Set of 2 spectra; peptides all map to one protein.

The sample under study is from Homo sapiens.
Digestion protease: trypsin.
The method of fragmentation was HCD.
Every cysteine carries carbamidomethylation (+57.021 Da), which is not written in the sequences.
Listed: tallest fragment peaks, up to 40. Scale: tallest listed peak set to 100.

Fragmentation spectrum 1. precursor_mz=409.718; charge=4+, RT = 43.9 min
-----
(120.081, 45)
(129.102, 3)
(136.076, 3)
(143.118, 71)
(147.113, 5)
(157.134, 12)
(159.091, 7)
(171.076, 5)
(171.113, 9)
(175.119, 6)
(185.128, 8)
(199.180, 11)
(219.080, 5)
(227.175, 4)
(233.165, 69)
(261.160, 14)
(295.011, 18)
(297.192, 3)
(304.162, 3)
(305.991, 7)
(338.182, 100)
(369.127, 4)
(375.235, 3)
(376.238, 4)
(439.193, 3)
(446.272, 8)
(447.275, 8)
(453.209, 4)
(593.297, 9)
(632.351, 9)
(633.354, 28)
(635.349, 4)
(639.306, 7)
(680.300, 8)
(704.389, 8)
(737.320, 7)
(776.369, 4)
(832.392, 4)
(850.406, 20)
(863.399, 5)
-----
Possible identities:
#1 GLFILGTASHSVDYR: confident, 99%
Marked peaks:
y(1): 175.12
y(2): 338.18
y(3): 453.21
y(5): 639.31
y(6): 776.37
y(7): 863.40
b(2): 171.11
a(2): 143.12
IL-CO internal: 199.18
IL internal: 227.18
LF-CO internal: 233.17
LF internal: 261.16
HSVD internal: 439.19
imm F: 120.08
imm Y: 136.08

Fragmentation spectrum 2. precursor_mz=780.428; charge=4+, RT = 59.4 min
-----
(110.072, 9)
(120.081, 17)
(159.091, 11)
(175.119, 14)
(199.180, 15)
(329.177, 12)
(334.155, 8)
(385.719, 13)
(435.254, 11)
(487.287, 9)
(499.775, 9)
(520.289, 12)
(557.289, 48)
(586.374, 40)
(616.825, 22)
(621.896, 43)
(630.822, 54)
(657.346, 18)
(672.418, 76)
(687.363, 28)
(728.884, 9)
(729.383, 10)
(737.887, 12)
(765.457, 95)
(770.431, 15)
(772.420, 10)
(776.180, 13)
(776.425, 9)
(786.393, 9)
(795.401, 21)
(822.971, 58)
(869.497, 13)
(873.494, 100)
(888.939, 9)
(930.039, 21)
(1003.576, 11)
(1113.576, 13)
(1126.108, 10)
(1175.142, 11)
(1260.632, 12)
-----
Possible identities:
#1 PTAIHHIVEDFLTDWTAPIGHILPLRR: confident, 99%
Marked peaks:
y(1): 175.12
y(10)²⁺: 586.37
y(11)²⁺: 621.90
y(12)²⁺: 672.42
y(13)²⁺: 765.46
y(14)²⁺: 822.97
y(15)²⁺: 873.49
y(16)²⁺: 930.04
y(17)²⁺: 1003.58
y(20)²⁺: 1175.14
b(5): 520.29
b(6): 657.35
b(6)²⁺: 329.18
b(7): 770.43
b(7)²⁺: 385.72
b(8): 869.50
b(8)²⁺: 435.25
b(9)²⁺: 499.78
b(10): 1113.58
b(10)²⁺: 557.29
b(11): 1260.63
b(11)²⁺: 630.82
b(12)²⁺: 687.36
b(13)²⁺: 737.89
b(14)²⁺: 795.40
b(13)-H2O²⁺: 728.88
b(14)-H2O²⁺: 786.39
prec-NH3⁴⁺: 776.18
imm H: 110.07
imm F: 120.08
imm W: 159.09
b(13)-H2O²⁺+i: 729.38
prec-NH3⁴⁺+i: 776.43

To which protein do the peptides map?
FAD-dependent oxidoreductase domain-containing protein 2 (FOXRED2, Q8IWF2).

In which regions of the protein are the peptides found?
GLFILGTASHSVDYR (378-392), PTAIHHIVEDFLTDWTAPIGHILPLRR (557-583).

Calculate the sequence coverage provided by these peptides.
Residues covered: 42; residues in the protein: 684; coverage: 6%.